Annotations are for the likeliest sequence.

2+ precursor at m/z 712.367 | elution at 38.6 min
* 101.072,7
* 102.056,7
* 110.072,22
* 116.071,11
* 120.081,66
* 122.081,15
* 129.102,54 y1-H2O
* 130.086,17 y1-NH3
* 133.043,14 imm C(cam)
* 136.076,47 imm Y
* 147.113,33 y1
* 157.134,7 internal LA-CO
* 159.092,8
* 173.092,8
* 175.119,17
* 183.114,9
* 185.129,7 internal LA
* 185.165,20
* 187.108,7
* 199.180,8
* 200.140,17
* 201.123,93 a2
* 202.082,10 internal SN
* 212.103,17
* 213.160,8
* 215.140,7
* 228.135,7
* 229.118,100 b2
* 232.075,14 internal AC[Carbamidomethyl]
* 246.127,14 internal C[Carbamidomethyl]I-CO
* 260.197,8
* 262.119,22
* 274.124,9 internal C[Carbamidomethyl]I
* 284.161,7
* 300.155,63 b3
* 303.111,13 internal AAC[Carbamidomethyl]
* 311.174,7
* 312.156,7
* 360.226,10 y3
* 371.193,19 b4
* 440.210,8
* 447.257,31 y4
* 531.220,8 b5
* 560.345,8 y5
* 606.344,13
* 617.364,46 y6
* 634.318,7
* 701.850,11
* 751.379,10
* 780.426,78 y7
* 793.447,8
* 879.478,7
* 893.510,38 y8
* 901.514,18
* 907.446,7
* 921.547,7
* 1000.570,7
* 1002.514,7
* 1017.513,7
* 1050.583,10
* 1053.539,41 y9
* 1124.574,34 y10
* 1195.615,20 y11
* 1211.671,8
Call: DLAAC[Carbamidomethyl]IYGLSNVK
Match confidence: almost certain, 99%
Next best: n/a
Formula: C62H102N16O20S; Monoisotopic mass: 1422.7177 Da; Matched intensity: 65%; Bond coverage: 10 of 12; Order not fixed by the main ion series: D1-L2, N11-V12

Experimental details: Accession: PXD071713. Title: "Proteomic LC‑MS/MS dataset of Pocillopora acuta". The analysed material came from Pocillopora acuta. Pools of 10 larvae extracted with TFA and neutralised with Tris, reduced (TCEP), alkylated (chloroacetamide), trypsin-digested and C18-desalted. NanoLC on CSH C18 with a 45 min gradient, Q Exactive HF, positive ESI, Top20 DDA. Protease for the digest: trypsin. MS instrument: Q Exactive HF | fragmentation: HCD.